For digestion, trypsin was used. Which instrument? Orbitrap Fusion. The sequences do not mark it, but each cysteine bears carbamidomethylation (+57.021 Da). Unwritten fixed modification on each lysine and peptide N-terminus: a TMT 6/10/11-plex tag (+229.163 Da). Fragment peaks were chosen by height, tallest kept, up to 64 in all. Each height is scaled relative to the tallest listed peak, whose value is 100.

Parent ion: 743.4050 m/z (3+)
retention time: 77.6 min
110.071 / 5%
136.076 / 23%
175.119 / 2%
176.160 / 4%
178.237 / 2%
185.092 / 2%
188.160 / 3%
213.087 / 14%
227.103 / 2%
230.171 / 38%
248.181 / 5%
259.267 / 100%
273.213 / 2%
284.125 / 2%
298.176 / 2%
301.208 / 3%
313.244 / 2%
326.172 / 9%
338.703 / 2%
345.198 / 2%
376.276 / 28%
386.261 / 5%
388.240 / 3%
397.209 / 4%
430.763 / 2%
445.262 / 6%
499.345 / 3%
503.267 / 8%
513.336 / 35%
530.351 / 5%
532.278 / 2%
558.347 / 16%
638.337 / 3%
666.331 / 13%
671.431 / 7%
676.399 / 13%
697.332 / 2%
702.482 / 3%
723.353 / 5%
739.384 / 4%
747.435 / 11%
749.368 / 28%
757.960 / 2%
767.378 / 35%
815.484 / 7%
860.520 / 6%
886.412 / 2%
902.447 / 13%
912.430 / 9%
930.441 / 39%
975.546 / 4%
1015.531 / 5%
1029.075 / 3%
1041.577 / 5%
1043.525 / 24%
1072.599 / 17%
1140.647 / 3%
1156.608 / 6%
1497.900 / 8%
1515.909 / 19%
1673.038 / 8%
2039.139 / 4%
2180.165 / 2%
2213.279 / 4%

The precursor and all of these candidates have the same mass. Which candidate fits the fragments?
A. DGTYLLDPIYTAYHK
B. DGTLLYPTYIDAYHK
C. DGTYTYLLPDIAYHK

Candidate C: DGTYTYLLPDIAYHK.

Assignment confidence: 99%
Fragment ions: imm(H) = 110.071; imm(Y) = 136.076; PD-28 internal = 185.092; PD internal = 213.087; cleaved tag = 230.171; LPD internal = 326.172; y3(2+) = 338.703; b1 = 345.198; y1 = 376.276; PDIA internal = 397.209; y5(2+) = 430.763; b3 = 503.267; y2 = 513.336; a4 = 638.337; b4 = 666.331; y3 = 676.399; PDIAYH internal = 697.332; a5 = 739.384; y4 = 747.435; b5-18 = 749.368; b5 = 767.378; y5 = 860.520; a6 = 902.447; b6-18 = 912.430; b6 = 930.441; y6 = 975.546; a7 = 1015.531; b7 = 1043.525; y7 = 1072.599; b8 = 1156.608